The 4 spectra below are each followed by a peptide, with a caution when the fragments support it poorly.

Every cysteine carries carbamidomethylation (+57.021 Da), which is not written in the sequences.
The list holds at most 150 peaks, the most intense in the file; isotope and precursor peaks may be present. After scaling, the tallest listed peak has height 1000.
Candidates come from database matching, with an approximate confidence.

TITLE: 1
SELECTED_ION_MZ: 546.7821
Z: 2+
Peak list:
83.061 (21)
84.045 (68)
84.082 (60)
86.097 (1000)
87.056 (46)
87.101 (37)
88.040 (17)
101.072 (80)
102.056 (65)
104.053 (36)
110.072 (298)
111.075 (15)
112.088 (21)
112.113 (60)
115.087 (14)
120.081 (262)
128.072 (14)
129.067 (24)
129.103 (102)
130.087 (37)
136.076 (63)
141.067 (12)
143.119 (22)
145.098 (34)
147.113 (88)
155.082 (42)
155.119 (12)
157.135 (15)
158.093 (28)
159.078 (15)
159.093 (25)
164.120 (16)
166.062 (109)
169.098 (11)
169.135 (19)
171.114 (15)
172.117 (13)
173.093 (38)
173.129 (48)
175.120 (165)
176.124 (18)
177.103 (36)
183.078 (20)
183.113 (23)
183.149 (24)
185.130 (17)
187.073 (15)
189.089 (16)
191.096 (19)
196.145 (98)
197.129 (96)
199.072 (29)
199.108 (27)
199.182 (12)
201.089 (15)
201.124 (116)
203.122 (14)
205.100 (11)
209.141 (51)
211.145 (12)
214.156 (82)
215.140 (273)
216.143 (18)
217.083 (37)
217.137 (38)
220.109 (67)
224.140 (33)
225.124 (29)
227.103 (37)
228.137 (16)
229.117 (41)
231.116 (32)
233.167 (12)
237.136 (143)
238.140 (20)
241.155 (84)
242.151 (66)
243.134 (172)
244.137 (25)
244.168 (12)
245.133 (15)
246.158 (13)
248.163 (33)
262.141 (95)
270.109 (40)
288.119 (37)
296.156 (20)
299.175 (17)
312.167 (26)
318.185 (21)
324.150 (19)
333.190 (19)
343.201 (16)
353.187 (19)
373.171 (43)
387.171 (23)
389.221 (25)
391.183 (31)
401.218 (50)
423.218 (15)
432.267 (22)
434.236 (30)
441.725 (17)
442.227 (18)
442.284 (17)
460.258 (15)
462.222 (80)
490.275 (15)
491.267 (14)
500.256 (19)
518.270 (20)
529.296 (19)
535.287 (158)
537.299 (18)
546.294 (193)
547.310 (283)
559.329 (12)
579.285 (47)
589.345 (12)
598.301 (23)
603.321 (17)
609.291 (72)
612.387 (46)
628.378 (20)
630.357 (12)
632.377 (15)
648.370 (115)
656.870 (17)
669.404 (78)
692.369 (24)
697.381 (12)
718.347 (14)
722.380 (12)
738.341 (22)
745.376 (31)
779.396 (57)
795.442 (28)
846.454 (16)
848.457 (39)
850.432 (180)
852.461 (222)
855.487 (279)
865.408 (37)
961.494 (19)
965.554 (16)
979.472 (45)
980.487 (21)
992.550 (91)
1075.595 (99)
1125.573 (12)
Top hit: IEAGLFAEDK
Confidence: 99%
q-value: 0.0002 | Protein's organism: Streptomyces rimosus
Fragment ions: 147.11 (y1) | 262.14 (y2) | 391.18 (y3) | 462.22 (y4) | 609.29 (y5) | 722.38 (y6) | 779.40 (y7) | 850.43 (y8) | 979.47 (y9) | 243.13 (b2) | 129.10 (y1-H2O) | 130.09 (y1-NH3) | 373.17 (y3-H2O) | 225.12 (b2-H2O) | 353.19 (b4-H2O) | 215.14 (a2) | 242.15 (internal-AGL) | 318.19 (internal-GLF) | 389.22 (internal-AGLF) | 84.05 (imm(E-H2O)) | 84.08 (imm(K-NH3)) | 86.10 (imm(L/I)) | 88.04 (imm(D)) | 102.06 (imm(E)) | 120.08 (imm(F)) | 87.10 (imm(L/I) isotope) | 216.14 (a2 isotope) | 244.14 (b2 isotope)

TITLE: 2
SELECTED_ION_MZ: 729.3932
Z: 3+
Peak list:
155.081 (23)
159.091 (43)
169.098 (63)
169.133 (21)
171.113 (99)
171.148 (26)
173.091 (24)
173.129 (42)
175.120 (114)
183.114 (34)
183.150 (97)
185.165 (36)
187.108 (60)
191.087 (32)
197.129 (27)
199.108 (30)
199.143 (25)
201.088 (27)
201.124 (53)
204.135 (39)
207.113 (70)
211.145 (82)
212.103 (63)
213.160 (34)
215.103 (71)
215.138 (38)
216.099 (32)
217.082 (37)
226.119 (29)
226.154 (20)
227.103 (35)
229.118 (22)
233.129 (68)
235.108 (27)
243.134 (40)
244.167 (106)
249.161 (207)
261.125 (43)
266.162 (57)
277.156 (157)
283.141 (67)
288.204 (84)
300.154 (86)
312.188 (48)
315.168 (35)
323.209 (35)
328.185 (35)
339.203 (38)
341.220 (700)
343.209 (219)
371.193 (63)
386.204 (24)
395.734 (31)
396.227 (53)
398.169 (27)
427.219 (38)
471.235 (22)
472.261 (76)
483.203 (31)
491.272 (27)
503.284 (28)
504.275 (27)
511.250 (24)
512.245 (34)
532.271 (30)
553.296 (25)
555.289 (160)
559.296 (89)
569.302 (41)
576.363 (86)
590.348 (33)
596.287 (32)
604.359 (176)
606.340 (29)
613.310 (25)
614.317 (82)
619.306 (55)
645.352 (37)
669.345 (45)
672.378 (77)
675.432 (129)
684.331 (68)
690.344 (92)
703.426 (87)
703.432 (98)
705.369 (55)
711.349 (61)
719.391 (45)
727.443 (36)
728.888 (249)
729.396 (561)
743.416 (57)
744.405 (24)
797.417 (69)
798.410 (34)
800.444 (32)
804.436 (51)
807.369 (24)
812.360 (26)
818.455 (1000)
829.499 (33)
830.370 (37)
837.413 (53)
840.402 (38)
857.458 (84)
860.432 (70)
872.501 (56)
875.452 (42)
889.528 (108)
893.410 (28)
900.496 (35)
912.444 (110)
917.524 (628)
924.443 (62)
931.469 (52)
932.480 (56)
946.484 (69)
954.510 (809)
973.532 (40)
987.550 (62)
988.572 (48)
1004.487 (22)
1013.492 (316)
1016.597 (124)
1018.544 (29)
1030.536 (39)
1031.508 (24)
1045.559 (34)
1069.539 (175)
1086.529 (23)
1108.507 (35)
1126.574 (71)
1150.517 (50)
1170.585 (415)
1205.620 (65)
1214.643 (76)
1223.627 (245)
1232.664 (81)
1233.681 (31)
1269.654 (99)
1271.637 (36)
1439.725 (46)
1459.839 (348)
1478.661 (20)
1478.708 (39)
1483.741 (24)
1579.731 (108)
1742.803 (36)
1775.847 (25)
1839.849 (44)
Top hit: HKGPALVDVVTDPNALSMPPK
Confidence: 99%
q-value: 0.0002 | Protein's organism: Streptomyces rimosus
Fragment ions: 244.17 (y2) | 341.22 (y3) | 171.11 (y3++) | 472.26 (y4) | 559.30 (y5) | 672.38 (y6) | 743.42 (y7) | 857.46 (y8) | 954.51 (y9) | 1069.54 (y10) | 1170.59 (y11) | 1269.65 (y12) | 1483.74 (y14) | 266.16 (b2) | 491.27 (b5) | 604.36 (b6) | 703.43 (b7) | 818.46 (b8) | 917.52 (b9) | 1016.60 (b10) | 1232.66 (b12) | 226.15 (y2-H2O) | 323.21 (y3-H2O) | 343.21 (b7-H2O++) | 800.44 (b8-H2O) | 900.50 (b9-NH3) | 576.36 (a6) | 675.43 (a7) | 889.53 (a9) | 729.40 (precursor+++) | 155.08 (internal-GP) | 169.10 (internal-PA) | 173.13 (internal-VT-CO) | 183.11 (internal-VT-H2O) | 185.17 (internal-LV-CO) | 187.11 (internal-VD-CO) | 199.14 (internal-VV) | 201.12 (internal-VT) | 212.10 (internal-PN) | 213.16 (internal-LV) | 215.10 (internal-VD) | 217.08 (internal-TD) | 226.12 (internal-GPA) | 283.14 (internal-PNA) | 328.19 (internal-LVD) | 339.20 (internal-GPAL) | 386.20 (internal-NALS) | 396.23 (internal-PNAL) | 398.17 (internal-DPNA)

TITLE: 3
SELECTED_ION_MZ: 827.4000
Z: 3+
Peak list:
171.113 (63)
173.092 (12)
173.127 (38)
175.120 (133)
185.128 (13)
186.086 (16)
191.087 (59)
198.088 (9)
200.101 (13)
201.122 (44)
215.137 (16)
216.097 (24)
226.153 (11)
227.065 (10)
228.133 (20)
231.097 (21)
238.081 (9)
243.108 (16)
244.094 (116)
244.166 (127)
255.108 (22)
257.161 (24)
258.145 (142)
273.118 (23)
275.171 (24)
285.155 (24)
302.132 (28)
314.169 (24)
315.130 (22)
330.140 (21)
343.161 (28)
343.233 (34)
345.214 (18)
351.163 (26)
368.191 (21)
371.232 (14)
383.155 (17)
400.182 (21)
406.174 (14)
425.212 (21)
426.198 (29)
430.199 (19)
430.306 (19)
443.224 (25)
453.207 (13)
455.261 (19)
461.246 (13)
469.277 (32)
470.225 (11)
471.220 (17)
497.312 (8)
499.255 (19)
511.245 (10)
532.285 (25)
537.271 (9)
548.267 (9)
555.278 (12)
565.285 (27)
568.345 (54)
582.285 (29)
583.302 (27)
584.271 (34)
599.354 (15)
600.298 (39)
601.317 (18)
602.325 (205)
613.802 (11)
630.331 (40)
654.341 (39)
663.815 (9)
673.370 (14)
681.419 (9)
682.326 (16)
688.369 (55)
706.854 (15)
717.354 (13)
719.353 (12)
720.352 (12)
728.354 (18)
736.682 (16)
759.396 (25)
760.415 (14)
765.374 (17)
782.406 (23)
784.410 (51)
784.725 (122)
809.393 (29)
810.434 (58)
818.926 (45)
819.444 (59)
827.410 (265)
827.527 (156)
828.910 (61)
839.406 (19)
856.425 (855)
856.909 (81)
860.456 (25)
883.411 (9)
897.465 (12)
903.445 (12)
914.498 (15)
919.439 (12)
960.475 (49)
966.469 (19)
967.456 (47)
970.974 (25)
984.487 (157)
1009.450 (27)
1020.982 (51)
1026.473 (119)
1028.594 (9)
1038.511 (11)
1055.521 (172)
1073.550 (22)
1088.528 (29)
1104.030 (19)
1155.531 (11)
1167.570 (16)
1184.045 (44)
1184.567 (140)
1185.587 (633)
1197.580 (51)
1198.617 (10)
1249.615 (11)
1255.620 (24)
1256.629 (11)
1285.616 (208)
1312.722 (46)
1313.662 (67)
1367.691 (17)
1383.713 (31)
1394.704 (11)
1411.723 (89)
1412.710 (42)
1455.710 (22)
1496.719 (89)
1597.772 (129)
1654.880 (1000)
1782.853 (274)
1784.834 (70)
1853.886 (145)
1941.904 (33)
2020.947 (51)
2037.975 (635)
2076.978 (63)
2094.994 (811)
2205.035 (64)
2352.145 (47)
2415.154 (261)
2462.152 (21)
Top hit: SVPVGDTVTINCQAAQSVYSNNR
Confidence: 55%
Fragment ions: 175.12 (y1) | 839.41 (y7) | 967.46 (y8) | 1038.51 (y9) | 1020.98 (y18++) | 765.37 (y21+++) | 555.28 (b6) | 856.43 (b9) | 511.25 (y9-NH3++) | 537.27 (b6-H2O) | 1496.72 (b15-NH3)

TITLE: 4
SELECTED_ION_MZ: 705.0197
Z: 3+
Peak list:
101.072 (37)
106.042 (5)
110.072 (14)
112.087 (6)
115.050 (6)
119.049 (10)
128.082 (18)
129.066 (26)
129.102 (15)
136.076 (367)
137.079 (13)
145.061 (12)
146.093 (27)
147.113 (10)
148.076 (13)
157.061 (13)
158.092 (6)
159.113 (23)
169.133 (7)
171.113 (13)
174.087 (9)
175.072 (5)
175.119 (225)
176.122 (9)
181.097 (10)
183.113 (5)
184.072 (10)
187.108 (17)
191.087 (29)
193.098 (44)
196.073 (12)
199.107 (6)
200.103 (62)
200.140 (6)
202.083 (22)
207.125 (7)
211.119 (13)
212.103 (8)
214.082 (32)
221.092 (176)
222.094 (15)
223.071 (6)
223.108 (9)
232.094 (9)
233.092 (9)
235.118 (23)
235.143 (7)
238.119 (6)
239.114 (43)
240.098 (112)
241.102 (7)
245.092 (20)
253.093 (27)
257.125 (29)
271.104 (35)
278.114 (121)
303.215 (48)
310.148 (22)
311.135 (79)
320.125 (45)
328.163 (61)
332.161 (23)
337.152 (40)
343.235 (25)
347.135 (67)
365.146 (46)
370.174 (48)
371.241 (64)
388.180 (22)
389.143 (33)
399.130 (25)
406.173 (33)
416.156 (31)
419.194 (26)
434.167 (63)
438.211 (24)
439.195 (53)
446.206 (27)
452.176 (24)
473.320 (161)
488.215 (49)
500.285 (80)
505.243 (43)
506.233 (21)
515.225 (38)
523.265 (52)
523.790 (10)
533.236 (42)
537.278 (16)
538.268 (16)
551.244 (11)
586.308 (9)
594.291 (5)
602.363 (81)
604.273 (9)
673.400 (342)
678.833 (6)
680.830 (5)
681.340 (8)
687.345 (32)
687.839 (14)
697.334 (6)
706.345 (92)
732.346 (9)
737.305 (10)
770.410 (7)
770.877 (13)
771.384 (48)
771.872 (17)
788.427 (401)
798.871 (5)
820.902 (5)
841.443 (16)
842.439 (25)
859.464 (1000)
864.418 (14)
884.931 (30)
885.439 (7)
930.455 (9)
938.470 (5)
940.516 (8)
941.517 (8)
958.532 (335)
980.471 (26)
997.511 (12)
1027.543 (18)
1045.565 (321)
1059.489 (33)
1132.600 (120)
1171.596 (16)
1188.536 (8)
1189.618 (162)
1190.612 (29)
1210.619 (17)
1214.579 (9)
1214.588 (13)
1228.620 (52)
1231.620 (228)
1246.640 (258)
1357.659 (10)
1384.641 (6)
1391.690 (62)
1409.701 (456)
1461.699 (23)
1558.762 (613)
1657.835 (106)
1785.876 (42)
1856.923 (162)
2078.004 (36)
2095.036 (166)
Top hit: QQAQVPTEPHPERDEPVR
Confidence: 99%
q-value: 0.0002 | Protein's organism: Streptomyces rimosus
Fragment ions: 175.12 (y1) | 371.24 (y3) | 500.29 (y4) | 997.51 (y8) | 1231.62 (y10) | 680.83 (y11++) | 1461.70 (y12) | 1558.76 (y13) | 1657.84 (y14) | 1785.88 (y15) | 1856.92 (y16) | 257.13 (b2) | 328.16 (b3) | 158.09 (y1-NH3) | 980.47 (y8-NH3) | 1214.59 (y10-NH3) | 770.88 (y13-H2O++) | 820.90 (y14-NH3++) | 884.93 (y15-NH3++) | 239.11 (b2-H2O) | 240.10 (b2-NH3) | 310.15 (b3-H2O) | 311.14 (b3-NH3) | 438.21 (b4-H2O) | 439.20 (b4-NH3) | 537.28 (b5-H2O) | 538.27 (b5-NH3) | 864.42 (b8-H2O) | 798.87 (b14-NH3++) | 101.07 (a1) | 732.35 (internal-PHPERD) | 110.07 (imm(H)) | 112.09 (imm(R-NH3)) | 176.12 (y1 isotope) | 241.10 (b2-NH3 isotope) | 885.44 (y15-NH3++ isotope)

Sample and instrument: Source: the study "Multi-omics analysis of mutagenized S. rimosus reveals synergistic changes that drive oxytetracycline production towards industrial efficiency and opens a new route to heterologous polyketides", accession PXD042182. Material from Streptomyces rimosus subsp. rimosus was analysed. The protein sample was treated with trypsin for digestion. Instrument: Q Exactive HF. Fragment peaks have been charge-reduced to 1+ wherever their charge could be determined.